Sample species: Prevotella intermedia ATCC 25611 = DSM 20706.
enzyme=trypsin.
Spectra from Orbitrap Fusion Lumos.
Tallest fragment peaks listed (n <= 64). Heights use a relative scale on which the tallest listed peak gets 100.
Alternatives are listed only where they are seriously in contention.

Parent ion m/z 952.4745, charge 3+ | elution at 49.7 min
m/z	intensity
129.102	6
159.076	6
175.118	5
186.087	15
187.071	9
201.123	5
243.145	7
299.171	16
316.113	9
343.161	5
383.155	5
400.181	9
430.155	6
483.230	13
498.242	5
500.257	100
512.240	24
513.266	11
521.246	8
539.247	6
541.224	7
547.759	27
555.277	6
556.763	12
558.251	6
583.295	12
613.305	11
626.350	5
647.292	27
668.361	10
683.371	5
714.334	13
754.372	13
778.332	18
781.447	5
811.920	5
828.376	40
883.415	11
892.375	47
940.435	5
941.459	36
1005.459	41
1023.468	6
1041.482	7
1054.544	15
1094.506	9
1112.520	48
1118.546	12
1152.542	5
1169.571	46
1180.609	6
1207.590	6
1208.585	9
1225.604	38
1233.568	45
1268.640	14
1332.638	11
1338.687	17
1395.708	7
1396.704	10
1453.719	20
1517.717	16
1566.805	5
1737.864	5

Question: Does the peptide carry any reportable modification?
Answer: Yes (oxidation on M22).

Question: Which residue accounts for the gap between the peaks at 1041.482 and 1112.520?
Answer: Spacing 71.038 -> alanine (A), residue mass 71.037.

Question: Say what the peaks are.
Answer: 175.118: y1 +R, 500.257: y4 +PNN, 647.292: y5 +M[+15.9949], 778.332: y6 +M, 892.375: y7 +N, 1005.459: y8 +L, 1118.546: y9 +I, 1233.568: y10 +D, 1332.638: y11 +V, 1517.717: y13 +GQ, 187.071: b2 +DA, 316.113: b3 +E, 430.155: b4 +N, 558.251: b5 +K, 754.372: b7 +PV, 883.415: b8 +E, 940.435: b9 +G, 1041.482: b10 +T, 521.246: b10^2+, 1112.520: b11 +A, 556.763: b11^2+, 1225.604: b12 +I, 613.305: b12^2+, 1338.687: b13 +L, 1395.708: b14 +G, 811.920: b16^2+ +QV, 1737.864: b17 +D, 483.230: y4-NH3, 583.295: y5-CH4SO, 714.334: y6-CH4SO, 828.376: y7-CH4SO, 941.459: y8-CH4SO, 1054.544: y9-CH4SO, 1268.640: y11-CH4SO, 1396.704: y12-CH4SO, 1453.719: y13-CH4SO, 1566.805: y14-CH4SO, 541.224: b5-NH3, 1023.468: b10-H2O, 512.240: b10-H2O^2+, 1094.506: b11-H2O, 547.759: b11-H2O^2+, 1207.590: b12-H2O, 1208.585: b12-NH3, 1169.571: b22-H2O^2+, 159.076: a2, 186.087: internal GQ, 243.145: internal NK, 299.171: internal LGQ, 343.161: internal QVD, 400.181: internal GQVD, 555.277: internal PVEGTA

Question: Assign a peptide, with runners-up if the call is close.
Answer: DAENKPVEGTAILGQVDILNMM[+15.9949]PNNR
P(correct): 0.98

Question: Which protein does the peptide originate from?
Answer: Peptidase (CTM50_07805, A0A246EVP6), residues 432 to 457; the same sequence is also encoded elsewhere (other genes: 9).

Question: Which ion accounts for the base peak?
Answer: The signal at m/z 500.257 is annotated y4: the last 4 residues (PNNR), charge 1+.